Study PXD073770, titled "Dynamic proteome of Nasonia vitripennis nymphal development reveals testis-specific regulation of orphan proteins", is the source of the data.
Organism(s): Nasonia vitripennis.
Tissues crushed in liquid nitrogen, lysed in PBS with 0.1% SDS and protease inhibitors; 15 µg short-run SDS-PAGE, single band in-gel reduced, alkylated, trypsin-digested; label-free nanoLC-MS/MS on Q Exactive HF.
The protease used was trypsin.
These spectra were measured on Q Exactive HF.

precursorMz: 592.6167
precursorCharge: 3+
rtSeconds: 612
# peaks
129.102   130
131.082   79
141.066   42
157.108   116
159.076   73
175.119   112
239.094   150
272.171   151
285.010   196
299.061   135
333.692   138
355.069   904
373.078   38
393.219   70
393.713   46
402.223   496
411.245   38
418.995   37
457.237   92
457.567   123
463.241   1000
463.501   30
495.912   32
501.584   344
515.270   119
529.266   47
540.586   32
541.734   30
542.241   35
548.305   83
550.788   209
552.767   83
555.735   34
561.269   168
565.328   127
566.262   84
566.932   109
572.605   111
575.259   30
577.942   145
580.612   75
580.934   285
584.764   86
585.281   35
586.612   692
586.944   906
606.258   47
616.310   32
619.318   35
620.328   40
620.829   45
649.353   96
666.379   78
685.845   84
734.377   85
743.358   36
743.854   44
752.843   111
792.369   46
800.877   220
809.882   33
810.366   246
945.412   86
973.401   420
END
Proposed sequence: GTDDMRAPEHTHRPR 99%
PTMs: none | Precursor error: +0.1 ppm | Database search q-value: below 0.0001 | Protein match: Myofilin (100120906, A0A7M7H4W4) | Taxon: Nasonia vitripennis | Observed mass: 1774.828 Da
Matched peaks: {"a2": 131.08, "b2-H2O": 141.07, "y1-H2O": 157.11, "b2": 159.08, "y1": 175.12, "y2": 272.17, "y5++": 333.69, "y6-H2O++": 393.22, "y6++": 402.22, "y3-NH3": 411.25, "y12+++": 501.58, "y8++": 515.27, "y4-NH3": 548.31, "y9++": 550.79, "b10++": 555.74, "y4": 565.33, "precursor-H2O+++": 586.61, "precursor-NH3+++": 586.94, "b11++": 606.26, "y10-NH3++": 620.33, "y10-NH3++ isotope": 620.83, "y5-NH3": 649.35, "y5": 666.38, "y11-NH3++": 685.85, "y12-NH3++": 743.36, "y12-NH3++ isotope": 743.85, "b13++": 752.84, "y13-NH3++": 800.88, "a9": 945.41, "b9": 973.40}